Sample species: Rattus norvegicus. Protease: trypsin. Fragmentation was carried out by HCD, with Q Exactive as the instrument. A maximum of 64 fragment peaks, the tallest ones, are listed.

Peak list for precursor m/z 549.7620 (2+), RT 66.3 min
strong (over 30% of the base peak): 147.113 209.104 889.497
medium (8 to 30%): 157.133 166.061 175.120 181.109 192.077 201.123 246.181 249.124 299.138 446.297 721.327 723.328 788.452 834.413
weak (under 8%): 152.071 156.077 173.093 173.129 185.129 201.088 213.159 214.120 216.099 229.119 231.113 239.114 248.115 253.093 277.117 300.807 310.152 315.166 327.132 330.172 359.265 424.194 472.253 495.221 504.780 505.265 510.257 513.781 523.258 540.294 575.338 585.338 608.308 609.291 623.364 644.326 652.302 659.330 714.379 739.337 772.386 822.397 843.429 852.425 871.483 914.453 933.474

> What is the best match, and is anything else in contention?
EFVDLM(ox)NSK - 99%

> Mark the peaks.
147.11 [y1+], 495.22 [y4+], 248.12 [y4++], 608.31 [y5+], 723.33 [y6+], 822.40 [y7+], 277.12 [b2+], 330.17 [y3-H2O+], 239.11 [y4-H2O++], 659.33 [y6-CH4SO+], 249.12 [a2+]

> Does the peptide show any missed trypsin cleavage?
Count: 0.

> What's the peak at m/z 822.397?
The signal at m/z 822.397 corresponds to y7+, namely the last 7 residues (VDLMNSK), charge 1+.

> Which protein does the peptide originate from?
Gamma-butyrobetaine dioxygenase (Bbox1, Q9QZU7), residues 316 to 324.